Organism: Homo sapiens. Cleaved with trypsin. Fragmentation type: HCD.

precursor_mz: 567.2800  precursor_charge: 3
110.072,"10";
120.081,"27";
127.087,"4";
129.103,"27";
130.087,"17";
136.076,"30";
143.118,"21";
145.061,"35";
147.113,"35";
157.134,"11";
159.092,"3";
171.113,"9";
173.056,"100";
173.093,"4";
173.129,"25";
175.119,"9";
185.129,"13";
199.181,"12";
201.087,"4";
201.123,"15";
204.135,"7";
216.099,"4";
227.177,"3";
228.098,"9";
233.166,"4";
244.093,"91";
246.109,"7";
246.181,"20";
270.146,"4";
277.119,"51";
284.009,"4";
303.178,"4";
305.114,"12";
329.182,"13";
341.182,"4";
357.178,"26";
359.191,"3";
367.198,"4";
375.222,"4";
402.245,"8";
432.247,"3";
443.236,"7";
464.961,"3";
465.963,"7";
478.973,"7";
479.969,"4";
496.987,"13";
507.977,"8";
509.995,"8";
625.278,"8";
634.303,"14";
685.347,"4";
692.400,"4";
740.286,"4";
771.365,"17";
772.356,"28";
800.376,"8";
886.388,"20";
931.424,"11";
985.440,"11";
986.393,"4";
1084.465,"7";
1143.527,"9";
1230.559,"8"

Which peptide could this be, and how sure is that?
[+43.0058]-EALLSSAVDHGSDEVK
Posterior probability: 99%

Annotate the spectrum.
* 110.072 = imm(H)
* 129.103 = y1-H2O
* 130.087 = y1-NH3
* 143.118 = int(AV-CO)
* 145.061 = a1
* 147.113 = y1
* 157.134 = int(AL-CO)
* 171.113 = int(AV)
* 173.056 = b1
* 173.129 = int(LS-CO)
* 185.129 = int(AL)
* 199.181 = int(LL-CO)
* 201.123 = int(LS)
* 216.099 = a2
* 227.177 = int(LL)
* 228.098 = int(SSA-H2O)
* 244.093 = b2
* 246.109 = int(SSA)
* 246.181 = y2
* 329.182 = a3
* 357.178 = b3
* 359.191 = int(LSSA)
* 375.222 = y3
* 634.303 = y6
* 771.365 = y7
* 886.388 = y8
* 1143.527 = y11
* 1230.559 = y12

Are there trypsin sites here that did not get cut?
It has none.